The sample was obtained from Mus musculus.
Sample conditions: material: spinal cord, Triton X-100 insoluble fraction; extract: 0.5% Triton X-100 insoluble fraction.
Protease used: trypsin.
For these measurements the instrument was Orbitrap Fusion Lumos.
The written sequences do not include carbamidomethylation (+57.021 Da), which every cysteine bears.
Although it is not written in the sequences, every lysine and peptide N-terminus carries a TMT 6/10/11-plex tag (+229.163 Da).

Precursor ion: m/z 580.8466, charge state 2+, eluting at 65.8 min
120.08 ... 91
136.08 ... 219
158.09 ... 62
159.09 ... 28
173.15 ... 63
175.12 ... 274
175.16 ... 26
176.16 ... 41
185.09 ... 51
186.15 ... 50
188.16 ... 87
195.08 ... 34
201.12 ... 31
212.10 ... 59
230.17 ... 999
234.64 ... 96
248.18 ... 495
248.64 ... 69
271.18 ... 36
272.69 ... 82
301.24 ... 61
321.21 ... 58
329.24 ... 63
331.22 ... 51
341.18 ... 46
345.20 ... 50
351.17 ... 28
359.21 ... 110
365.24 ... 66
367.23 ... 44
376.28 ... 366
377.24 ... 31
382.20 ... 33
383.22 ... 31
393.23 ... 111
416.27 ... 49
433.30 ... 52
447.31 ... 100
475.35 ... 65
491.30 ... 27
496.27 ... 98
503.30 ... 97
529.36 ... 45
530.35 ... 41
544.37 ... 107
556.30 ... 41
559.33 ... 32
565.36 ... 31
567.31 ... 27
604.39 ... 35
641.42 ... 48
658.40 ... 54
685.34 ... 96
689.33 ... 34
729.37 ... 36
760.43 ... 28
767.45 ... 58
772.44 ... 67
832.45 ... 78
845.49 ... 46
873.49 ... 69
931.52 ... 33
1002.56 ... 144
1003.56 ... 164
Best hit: VSLEGGTLR
Confidence: high
Modified residues: only the fixed ones; Elemental formula: C47[13C]4H90N13[15N]O16; Protein: Metal transporter CNNM1 (Cnnm1, Q0GA42); Protein's organism: Mus musculus; Measured neutral mass: 1159.679 Da
What each peak is:
y1 +R	175.12
y5	503.30
y8 +SLE	832.45
b1 +V	329.24
b2 +S	416.27
b3 +L	529.36
b4 +E	658.40
b6 +GG	772.44
b7 +T	873.49
y1-NH3	158.09
y2-NH3	271.18
a1	301.24
a7	845.49
whole tag	230.17